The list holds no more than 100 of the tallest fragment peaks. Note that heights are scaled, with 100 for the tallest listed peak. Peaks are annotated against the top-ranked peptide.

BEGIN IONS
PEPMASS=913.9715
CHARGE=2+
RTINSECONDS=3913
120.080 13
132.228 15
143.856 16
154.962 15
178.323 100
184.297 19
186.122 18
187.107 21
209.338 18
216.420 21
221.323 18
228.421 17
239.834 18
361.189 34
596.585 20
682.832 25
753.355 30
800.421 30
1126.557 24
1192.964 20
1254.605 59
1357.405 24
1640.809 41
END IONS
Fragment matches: [(187.107, "y2"), (1126.557, "y10"), (1254.605, "y12"), (361.189, "b3"), (1640.809, "b15"), (186.122, "a2"), (120.080, "imm(F)")]
Sequences that fit:
1. NVFVIGATNRPDQIDPA: 0.70
Measured neutral mass: 1825.928 Da

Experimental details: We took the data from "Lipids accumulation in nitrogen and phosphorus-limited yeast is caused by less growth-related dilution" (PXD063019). Species in the dataset: Yarrowia lipolytica and Rhodotorula toruloides. The sample: strain: IFO0880; material: cells; method: label-free data-dependent acquisition, Orbitrap Fusion Lumos. The digestion used trypsin. Fragmentation: HCD.